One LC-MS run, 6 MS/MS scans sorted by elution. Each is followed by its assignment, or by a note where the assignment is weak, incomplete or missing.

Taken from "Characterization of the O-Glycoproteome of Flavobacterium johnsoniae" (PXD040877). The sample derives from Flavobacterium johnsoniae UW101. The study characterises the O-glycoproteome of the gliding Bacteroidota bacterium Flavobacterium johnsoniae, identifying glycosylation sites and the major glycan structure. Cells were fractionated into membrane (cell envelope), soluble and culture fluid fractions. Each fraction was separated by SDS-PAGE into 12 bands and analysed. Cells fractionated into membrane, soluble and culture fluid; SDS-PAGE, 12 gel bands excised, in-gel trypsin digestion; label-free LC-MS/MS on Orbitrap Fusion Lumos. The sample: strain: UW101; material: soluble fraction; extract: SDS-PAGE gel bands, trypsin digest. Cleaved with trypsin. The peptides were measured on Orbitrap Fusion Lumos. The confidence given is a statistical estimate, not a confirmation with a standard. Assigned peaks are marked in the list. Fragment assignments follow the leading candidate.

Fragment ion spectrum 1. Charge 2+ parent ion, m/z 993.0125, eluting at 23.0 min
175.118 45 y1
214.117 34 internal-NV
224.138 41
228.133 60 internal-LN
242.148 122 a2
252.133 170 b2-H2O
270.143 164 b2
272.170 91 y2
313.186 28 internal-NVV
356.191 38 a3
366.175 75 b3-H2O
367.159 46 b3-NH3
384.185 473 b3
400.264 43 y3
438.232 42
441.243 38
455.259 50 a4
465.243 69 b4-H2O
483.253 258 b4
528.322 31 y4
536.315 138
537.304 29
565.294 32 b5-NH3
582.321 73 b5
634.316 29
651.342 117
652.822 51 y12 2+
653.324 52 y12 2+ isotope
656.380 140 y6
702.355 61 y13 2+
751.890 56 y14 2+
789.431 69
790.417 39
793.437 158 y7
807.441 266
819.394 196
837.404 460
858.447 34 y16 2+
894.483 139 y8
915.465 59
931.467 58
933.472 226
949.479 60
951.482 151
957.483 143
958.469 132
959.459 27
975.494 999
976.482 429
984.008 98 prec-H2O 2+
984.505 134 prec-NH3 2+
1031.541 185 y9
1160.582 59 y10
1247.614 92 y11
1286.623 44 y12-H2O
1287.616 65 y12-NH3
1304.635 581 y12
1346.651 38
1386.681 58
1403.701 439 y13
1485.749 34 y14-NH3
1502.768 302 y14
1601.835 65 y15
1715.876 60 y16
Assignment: [Acetyl]-NLNVVVGSEHTHGAQKPR (confidence 65%)

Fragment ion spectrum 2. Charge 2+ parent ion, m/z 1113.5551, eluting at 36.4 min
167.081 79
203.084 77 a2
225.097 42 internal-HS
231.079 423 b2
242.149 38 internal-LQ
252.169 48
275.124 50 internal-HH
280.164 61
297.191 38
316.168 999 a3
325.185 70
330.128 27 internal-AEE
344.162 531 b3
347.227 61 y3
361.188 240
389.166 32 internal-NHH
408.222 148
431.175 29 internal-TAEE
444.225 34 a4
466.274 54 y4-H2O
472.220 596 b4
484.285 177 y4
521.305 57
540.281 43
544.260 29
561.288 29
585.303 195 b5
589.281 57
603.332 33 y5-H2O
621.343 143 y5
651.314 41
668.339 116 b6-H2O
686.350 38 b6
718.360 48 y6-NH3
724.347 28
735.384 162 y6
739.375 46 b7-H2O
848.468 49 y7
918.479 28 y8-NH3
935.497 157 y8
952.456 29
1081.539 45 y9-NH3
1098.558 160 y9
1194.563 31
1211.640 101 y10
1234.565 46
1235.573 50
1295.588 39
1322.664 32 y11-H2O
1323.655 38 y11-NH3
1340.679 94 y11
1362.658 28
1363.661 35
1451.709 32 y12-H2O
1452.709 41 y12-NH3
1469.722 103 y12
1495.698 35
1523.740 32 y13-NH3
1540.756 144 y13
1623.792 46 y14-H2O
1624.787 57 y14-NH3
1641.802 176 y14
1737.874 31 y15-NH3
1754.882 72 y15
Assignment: [Acetyl]-MGLQLTAEEIYSINHHSLK (confidence 90%)
Explained intensity: 81%
Cleavages seen: 15 of 18

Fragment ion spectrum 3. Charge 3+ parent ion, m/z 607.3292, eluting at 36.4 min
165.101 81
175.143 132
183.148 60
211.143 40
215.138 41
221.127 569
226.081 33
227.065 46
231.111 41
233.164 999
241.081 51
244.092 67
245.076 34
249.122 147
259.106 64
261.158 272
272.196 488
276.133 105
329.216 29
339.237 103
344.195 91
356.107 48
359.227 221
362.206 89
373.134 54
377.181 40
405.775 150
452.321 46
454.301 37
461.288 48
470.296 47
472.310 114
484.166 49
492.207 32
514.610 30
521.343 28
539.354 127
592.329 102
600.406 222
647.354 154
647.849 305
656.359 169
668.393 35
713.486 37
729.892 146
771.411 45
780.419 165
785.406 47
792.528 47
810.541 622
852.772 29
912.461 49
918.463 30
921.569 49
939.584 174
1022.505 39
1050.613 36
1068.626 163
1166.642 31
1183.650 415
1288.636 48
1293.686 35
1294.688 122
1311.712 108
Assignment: not identified

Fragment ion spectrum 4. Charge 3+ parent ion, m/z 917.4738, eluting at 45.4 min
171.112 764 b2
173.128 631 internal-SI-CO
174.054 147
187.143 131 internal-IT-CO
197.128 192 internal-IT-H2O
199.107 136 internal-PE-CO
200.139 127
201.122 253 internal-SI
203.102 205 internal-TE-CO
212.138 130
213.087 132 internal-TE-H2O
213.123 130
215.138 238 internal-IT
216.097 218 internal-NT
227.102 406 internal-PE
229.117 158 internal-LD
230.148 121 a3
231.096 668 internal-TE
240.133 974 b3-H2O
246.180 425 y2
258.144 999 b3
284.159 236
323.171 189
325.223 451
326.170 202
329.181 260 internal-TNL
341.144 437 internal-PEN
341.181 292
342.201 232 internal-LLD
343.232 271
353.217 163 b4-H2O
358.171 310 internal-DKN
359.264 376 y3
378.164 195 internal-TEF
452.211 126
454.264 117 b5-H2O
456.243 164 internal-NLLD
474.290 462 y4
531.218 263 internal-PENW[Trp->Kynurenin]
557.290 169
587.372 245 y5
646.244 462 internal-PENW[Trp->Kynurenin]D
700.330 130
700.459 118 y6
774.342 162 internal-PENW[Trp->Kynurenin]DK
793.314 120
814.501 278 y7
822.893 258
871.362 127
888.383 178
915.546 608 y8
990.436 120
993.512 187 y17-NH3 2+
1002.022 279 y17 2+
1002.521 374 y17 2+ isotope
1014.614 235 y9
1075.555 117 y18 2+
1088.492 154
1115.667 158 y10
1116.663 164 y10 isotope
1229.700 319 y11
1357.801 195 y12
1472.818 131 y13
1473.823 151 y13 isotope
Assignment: LGSITEFPENW[Trp->Kynurenin]DKNTVTNLLDLVK (confidence 85%)
Explained intensity: 80%
Cleavages seen: 16 of 23

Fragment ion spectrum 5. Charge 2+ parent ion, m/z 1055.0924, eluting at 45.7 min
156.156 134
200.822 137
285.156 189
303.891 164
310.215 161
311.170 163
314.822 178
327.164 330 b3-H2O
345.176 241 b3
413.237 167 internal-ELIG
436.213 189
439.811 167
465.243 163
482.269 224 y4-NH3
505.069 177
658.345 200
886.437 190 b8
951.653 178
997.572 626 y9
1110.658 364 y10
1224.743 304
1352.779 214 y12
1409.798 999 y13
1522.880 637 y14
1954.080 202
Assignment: SKEELIGEIIGLLQSPAQR[Dimethyl] (confidence 35%)

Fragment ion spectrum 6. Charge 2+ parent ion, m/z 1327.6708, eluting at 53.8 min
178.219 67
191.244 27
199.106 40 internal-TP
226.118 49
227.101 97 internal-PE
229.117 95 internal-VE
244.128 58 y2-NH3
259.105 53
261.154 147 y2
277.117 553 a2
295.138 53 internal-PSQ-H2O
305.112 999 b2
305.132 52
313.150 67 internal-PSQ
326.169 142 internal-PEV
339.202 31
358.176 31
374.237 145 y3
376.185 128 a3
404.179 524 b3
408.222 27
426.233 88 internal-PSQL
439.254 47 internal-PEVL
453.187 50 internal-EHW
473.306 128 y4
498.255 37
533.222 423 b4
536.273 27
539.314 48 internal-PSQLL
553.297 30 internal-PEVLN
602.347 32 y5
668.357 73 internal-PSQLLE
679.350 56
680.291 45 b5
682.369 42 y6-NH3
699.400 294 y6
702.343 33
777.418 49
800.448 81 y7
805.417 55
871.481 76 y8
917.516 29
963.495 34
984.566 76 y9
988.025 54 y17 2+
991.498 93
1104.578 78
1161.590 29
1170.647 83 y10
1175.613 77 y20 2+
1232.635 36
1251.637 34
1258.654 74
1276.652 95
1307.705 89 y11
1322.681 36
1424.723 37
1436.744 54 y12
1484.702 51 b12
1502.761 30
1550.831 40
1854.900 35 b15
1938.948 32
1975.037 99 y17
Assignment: [Delta:H(2)C(2)]-DYVEFPSQLLEHWLATPEVLNK (confidence 90%)
Explained intensity: 80%
Cleavages seen: 15 of 21